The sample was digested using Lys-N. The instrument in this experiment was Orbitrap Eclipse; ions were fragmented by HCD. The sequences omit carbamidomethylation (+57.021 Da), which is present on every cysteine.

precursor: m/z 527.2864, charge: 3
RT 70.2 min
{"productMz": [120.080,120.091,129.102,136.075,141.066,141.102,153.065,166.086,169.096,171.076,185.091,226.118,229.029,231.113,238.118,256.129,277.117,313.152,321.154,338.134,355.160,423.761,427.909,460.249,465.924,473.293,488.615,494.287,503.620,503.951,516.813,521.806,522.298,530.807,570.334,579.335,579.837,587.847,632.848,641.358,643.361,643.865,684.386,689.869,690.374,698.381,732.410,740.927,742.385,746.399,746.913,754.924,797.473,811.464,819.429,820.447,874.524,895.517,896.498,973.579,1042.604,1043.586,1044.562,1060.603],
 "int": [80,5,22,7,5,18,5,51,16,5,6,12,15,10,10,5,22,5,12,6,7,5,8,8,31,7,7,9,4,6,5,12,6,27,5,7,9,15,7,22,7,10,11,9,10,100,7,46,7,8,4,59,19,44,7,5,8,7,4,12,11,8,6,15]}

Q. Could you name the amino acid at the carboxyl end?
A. The residue is phenylalanine (F).

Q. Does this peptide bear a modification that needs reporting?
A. No modifications to list.

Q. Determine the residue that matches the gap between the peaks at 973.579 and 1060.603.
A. The step is 87.024; serine (S) has residue mass 87.032 and matches it.

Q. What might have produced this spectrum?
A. KLTFREVVSPQEF - confident

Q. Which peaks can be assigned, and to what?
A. imm F at 120.080, y_1 at 166.086, y_2-H2O at 277.117, internal-SPQ at 313.152, internal-PQE at 355.160, b_9-H2O(2+) at 521.806, b_9-NH3(2+) at 522.298, b_9(2+) at 530.807, b_10-H2O(2+) at 570.334, b_10(2+) at 579.335, b_10(2+) isotope at 579.837, b_11(2+) at 643.361, b_11(2+) isotope at 643.865, b_7 at 874.524, b_8 at 973.579, b_9-H2O at 1042.604, b_9-NH3 at 1043.586, b_9 at 1060.603